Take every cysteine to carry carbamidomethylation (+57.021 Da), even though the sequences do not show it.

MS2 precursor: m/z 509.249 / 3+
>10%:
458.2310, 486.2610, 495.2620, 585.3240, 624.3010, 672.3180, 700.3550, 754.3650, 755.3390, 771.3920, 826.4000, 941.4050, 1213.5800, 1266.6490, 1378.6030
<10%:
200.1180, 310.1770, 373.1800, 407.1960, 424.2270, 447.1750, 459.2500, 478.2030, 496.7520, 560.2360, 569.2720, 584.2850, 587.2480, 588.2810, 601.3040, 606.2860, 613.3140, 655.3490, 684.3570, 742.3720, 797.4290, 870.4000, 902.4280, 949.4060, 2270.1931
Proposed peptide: N(+0.98)KELVDAMEANYK 0.98
Mods: deamidation on N1
Chemical formula: C65H104N16O24S
Monoisotopic mass: 1524.7130 Da
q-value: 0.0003
Measured neutral mass: 1524.725 Da
Order not fixed by the main ion series: N1-L4, Y12-K13
Fragment ions:
- 310.1770: y2
- 407.1960: y3-NH3
- 424.2270: y3
- 486.2610: b4
- 495.2620: y4
- 585.3240: b5
- 606.2860: y5-H2O
- 624.3010: y5
- 700.3550: b6
- 754.3650: b7-NH3
- 755.3390: y6
- 771.3920: b7
- 902.4280: b8
- 941.4050: y8

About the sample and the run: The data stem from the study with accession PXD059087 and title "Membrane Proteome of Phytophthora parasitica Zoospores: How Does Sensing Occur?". The sample comes from Phytophthora nicotianae. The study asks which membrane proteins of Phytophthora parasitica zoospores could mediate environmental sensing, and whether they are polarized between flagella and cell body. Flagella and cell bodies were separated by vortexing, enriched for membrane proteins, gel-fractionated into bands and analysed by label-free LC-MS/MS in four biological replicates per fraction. Conditions of this sample: material: zoospore flagella membrane fraction; time: zoospore stage; medium: V8 liquid medium, then 2% water agar for 7 days, zoospores released in water; extract: membrane-enriched (Mem-PER), SDS-PAGE gel band in-gel tryptic digest. Proteins were subjected to digestion with trypsin. Recorded on timsTOF Pro.